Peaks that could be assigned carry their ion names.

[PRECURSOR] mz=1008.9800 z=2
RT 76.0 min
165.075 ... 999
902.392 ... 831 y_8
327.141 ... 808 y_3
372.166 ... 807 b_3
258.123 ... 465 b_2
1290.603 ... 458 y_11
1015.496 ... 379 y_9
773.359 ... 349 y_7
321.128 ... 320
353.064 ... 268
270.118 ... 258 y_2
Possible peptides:
  AWNLNQFQIEADFIGHN: 0.99
Modifications: none
Formula: C92H129N25O27
Matched intensity: 73%
Cleavages seen: 8 of 16
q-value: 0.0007
Source protein: Small ribosomal subunit protein RACK1 (ASC1, P38011)
Protein's organism: Saccharomyces cerevisiae
Observed mass: 2015.945 Da
Cleavage: one end was not made by the enzyme
Residues the ladder does not order: A1-W2, L4-Q6, F7-Q8, A11-I14, H16-N17

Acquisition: This one is from Saccharomyces cerevisiae. Proteins were subjected to digestion with trypsin. Setup: Q Exactive, HCD.